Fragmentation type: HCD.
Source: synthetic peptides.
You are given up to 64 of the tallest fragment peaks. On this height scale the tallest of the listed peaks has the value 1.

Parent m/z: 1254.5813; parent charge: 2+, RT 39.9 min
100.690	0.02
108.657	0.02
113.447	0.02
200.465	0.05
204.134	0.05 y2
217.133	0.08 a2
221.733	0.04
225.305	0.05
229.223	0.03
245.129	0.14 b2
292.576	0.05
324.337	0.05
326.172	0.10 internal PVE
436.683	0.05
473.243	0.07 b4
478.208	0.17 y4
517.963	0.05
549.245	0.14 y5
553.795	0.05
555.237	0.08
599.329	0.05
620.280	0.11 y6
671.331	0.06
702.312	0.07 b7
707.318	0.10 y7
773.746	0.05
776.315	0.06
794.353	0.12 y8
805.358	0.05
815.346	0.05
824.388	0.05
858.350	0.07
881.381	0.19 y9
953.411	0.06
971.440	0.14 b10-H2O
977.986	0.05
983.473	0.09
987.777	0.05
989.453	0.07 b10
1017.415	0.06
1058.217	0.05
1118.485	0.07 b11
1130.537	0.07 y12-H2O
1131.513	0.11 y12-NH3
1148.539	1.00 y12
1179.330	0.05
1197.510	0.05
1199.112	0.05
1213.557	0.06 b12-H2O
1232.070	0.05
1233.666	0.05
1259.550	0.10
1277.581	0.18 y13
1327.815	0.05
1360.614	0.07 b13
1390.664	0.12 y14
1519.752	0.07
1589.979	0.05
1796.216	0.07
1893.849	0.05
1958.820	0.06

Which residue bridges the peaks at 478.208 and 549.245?
gap=71.037; residue=alanine (A); residue mass=71.037

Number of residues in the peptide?
Length: 25 residues.

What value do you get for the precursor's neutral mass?
2507.148 Da, from (m/z − 1.00728) × 2.

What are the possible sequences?
FPVEGGDSSIELEPGLSSSAAC[Carbamidomethyl]NGK
Est. probability: 99%
Other possibilities: none in contention

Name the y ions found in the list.
y2, y4, y5, y6, y7, y8, y9, y12, y13 and y14.